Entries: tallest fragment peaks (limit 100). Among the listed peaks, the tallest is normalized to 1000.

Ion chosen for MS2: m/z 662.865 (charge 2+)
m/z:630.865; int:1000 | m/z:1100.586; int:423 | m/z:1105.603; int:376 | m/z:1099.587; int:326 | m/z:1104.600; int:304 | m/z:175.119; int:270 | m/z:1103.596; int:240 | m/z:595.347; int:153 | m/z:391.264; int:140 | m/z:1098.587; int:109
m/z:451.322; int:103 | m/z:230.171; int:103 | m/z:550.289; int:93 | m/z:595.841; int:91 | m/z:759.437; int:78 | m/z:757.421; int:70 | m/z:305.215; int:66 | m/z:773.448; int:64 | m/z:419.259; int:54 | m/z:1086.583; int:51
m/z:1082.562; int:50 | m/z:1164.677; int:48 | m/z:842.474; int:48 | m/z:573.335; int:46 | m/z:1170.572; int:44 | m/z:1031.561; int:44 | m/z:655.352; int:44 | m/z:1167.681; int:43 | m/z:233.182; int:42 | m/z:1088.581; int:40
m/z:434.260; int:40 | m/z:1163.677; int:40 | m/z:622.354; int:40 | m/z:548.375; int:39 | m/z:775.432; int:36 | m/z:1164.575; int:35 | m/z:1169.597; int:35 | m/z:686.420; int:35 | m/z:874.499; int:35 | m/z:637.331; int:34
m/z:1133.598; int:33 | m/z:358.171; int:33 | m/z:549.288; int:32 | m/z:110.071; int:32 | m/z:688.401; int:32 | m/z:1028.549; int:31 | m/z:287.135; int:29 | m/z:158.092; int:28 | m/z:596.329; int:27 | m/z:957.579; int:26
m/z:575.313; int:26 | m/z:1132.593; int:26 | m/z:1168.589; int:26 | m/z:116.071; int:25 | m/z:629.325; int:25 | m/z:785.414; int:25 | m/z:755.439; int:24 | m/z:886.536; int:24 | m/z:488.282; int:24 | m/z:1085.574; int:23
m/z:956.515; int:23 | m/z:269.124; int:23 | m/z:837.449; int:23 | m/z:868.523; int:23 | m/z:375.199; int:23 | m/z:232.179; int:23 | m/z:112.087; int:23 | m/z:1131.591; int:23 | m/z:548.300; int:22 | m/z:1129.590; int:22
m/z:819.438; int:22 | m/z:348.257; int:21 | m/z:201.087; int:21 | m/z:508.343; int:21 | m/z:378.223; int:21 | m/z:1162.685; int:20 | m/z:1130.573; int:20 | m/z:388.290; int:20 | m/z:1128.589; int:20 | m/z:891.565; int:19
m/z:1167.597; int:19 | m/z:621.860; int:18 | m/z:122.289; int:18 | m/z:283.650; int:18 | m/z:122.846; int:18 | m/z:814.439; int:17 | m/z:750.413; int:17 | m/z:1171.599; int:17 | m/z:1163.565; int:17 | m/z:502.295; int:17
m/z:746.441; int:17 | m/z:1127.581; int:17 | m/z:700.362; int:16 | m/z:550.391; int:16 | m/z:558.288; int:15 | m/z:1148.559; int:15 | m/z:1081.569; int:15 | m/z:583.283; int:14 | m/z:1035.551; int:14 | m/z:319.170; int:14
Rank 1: (tmtpro)-NM(ox)ALSIAER 0.90
Formula: C49[13C]7H98N14[15N]2O18S; Calculated mass: 1323.7141 Da; Explained intensity: 36%; Backbone bonds with an ion: 7 of 8; Precursor neutral mass: 1323.715 Da
Peak labels: {"precursor-CH4SO++": 630.865, "y(1)": 175.119, "a(1)": 391.264, "y(7)": 759.437, "cleaved tag": 305.215, "b(5)-CH4SO": 773.448, "b(1)": 419.259, "y(8)-CH4SO": 842.474, "b(3)-CH4SO": 573.335, "b(4)-CH4SO": 686.420, "b(3)": 637.331, "b(8)-NH3": 1133.598, "y(3)-NH3": 358.171, "y(6)": 688.401, "y(2)-NH3": 287.135, "y(1)-NH3": 158.092, "y(5)": 575.313, "b(8)-H2O": 1132.593, "b(6)-CH4SO": 886.536, "y(4)": 488.282, "b(5)": 837.449, "y(3)": 375.199, "immonium R-NH3": 112.087, "b(5)-H2O": 819.438, "b(4)": 750.413, "b(2)-CH4SO": 502.295, "y(5)-NH3": 558.288}

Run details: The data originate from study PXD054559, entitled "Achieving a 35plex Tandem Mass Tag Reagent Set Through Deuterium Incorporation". The analysed material came from Homo sapiens. Sample details: material: cells. Protease: trypsin. Fragmentation type: HCD.